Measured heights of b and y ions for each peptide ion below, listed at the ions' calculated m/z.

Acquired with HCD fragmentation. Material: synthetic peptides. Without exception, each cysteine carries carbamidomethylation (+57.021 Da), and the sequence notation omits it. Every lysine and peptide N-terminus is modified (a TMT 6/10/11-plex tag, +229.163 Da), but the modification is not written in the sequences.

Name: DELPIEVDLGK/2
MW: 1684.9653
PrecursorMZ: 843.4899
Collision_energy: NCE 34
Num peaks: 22
345.197 999 b1
376.276 270 y1
433.297 360 y2
474.240 859 b2
546.381 739 y3
550.332 30 y8++
587.324 939 b3
606.874 20 y9++
661.408 250 y4
684.377 80 b4
760.477 250 y5
797.461 160 b5
889.519 190 y6
926.503 210 b6
1002.603 60 y7
1025.572 90 b7
1099.656 669 y8
1140.599 290 b8
1212.740 100 y9
1253.683 50 b9
1310.704 30 b10
1341.783 200 y10

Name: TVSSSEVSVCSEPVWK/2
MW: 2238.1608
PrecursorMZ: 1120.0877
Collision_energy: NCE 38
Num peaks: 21
331.218 509 b1
376.276 719 y1
430.286 330 b2
517.318 260 b3
562.355 959 y2
604.350 200 b4
661.423 70 y3
691.382 190 b5
758.476 999 y4
820.425 669 b6
887.519 80 y5
919.493 400 b7
974.551 100 y6
1006.525 290 b8
1105.594 120 b9
1134.582 140 y7
1233.650 70 y8
1265.625 70 b10
1320.682 60 y9
1352.656 40 b11
1481.699 60 b12

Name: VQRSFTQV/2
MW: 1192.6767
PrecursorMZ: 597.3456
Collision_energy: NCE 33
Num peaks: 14
118.086 20 y1
246.145 110 y2
329.239 130 b1
347.193 50 y3
350.719 90 b4++
424.253 70 b5++
474.777 170 b6++
538.806 999 b7++
613.398 30 b3
737.394 30 y6
847.499 20 b5
865.453 120 y7
948.546 40 b6
1076.605 50 b7

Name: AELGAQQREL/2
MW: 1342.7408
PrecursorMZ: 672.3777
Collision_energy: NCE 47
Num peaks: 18
132.102 70 y1
261.145 20 y2
301.207 480 b1
401.214 10 y7++
417.246 120 y3
430.250 939 b2
542.309 40 b8++
543.334 320 b3
545.304 80 y4
600.355 999 b4
671.393 480 b5
673.363 40 y5
744.400 30 y6
799.451 180 b6
801.421 210 y7
914.505 150 y8
927.510 50 b7
1043.548 60 y9

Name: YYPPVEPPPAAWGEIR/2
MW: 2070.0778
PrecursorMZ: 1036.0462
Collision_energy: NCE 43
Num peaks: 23
175.119 120 y1
288.203 180 y2
393.234 999 b1
450.240 20 y8++
474.267 30 y4
498.767 60 y9++
547.293 20 y10++
556.297 350 b2
653.350 40 b3
660.346 50 y5
661.349 10 y12++
731.383 40 y6
802.421 20 y7
849.471 40 b5
899.473 130 y8
978.513 50 b6
996.526 150 y9
1075.566 30 b7
1093.579 569 y10
1222.621 40 y11
1321.690 20 y12
1418.743 70 y13
1515.795 80 y14

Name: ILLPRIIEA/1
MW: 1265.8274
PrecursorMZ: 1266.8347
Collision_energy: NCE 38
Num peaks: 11
343.254 539 b1
456.338 999 b2
569.422 799 b3
601.367 20 y5
698.420 190 y6
811.504 40 y7
822.576 100 b5
924.588 30 y8
935.660 20 b6
1048.744 20 b7
1177.787 80 b8